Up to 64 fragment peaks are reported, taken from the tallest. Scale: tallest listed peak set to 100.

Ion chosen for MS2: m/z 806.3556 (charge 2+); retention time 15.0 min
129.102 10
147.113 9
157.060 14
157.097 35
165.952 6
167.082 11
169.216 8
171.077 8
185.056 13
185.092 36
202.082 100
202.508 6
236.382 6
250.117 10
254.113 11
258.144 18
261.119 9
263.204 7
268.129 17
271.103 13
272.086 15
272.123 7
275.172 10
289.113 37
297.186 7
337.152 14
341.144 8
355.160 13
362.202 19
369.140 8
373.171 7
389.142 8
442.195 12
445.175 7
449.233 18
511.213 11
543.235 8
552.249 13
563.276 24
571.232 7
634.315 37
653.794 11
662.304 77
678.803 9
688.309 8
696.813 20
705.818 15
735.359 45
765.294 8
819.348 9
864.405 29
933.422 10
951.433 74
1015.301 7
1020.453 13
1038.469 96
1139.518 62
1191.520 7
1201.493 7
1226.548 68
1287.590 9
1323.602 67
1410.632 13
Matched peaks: 147.113 [y_1], 275.172 [y_2], 362.202 [y_3], 449.233 [y_4], 563.276 [y_5], 634.315 [y_6], 735.359 [y_7], 864.405 [y_8], 951.433 [y_9], 1038.469 [y_10], 1139.518 [y_11], 1226.548 [y_12], 1323.602 [y_13], 662.304 [y_13++], 1410.632 [y_14], 705.818 [y_14++], 202.082 [b_2], 289.113 [b_3], 129.102 [y_1-H2O], 258.144 [y_2-NH3], 933.422 [y_9-H2O], 1020.453 [y_10-H2O], 653.794 [y_13-NH3++], 696.813 [y_14-H2O++], 185.056 [b_2-NH3], 271.103 [b_3-H2O], 272.086 [b_3-NH3], 369.140 [b_4-NH3], 261.119 [a_3], 157.097 [int(SP-CO)], 167.082 [int(SP-H2O)], 185.092 [int(SP)], 254.113 [int(SPS-H2O)], 272.123 [int(SPS)], 373.171 [int(SPST)]
Peptide candidates: {"SNSPSTSSETANSSQK": 0.99}
Mods: none
Formula: C61H102N20O31
Theoretical neutral mass: 1610.7020 Da
Matched intensity: 81%
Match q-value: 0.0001
Neutral mass: 1610.697 Da
Residues whose order the peaks leave open: S1-N2

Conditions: The biological source of the sample is Marchantia polymorpha. Protease: trypsin. Fragmentation: HCD; instrument: Orbitrap Exploris 480.